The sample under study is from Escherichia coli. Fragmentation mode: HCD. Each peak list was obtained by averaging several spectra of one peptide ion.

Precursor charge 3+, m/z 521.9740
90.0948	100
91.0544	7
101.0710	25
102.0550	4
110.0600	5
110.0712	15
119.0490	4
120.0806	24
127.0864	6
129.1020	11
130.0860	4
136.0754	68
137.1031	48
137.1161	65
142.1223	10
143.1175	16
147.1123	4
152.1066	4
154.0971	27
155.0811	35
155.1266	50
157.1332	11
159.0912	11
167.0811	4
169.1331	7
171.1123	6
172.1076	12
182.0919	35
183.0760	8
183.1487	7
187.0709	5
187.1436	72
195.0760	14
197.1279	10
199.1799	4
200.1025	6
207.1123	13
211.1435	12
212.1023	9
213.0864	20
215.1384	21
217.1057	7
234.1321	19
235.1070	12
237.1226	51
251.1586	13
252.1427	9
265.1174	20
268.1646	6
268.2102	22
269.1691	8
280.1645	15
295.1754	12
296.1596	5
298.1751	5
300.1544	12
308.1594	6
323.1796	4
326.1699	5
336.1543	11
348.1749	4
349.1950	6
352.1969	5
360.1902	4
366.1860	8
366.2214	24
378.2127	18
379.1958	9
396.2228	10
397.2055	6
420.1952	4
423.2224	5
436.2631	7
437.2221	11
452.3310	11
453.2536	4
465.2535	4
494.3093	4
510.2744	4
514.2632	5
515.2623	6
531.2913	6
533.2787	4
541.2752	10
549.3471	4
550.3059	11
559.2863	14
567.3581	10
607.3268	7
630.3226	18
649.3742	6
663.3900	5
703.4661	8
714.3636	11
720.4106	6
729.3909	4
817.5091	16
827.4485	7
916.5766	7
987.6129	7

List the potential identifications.
QALTYAVNK(+8)DAIIK(+8)
Confidence: 99%

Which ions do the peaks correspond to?
| m/z | ion |
|---|---|
| 155.1266 | y1 |
| 268.2102 | y2 |
| 452.3310 | y4 |
| 567.3581 | y5 |
| 703.4661 | y6 |
| 817.5091 | y7 |
| 916.5766 | y8 |
| 987.6129 | y9 |
| 494.3093 | y9++ |
| 200.1025 | b2 |
| 137.1161 | y1-H2O |
| 549.3471 | y5-H2O |
| 182.0919 | b2-H2O |
| 183.0760 | b2-NH3 |
| 295.1754 | b3-H2O |
| 296.1596 | b3-NH3 |
| 396.2228 | b4-H2O |
| 397.2055 | b4-NH3 |
| 559.2863 | b5-H2O |
| 630.3226 | b6-H2O |
| 729.3909 | b7-H2O |
| 101.0710 | a1 |
| 172.1076 | a2 |
| 300.1544 | internal DAI |
| 323.1796 | internal K(+8)DA |
| 336.1543 | internal TYA |
| 366.1860 | internal NK(+8)D |
| 436.2631 | internal K(+8)DAI |
| 437.2221 | internal NK(+8)DA |
| 465.2535 | internal VNK(+8)D |
| 136.0754 | imm(Y) |

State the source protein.
Dipeptide-binding protein (dppA, P23847), residues 311 to 324.

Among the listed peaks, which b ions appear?
b2.

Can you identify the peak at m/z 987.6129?
The peak at m/z 987.6129 belongs to y9, i.e. the last 9 residues (AVNKDAIIK), charge 1+.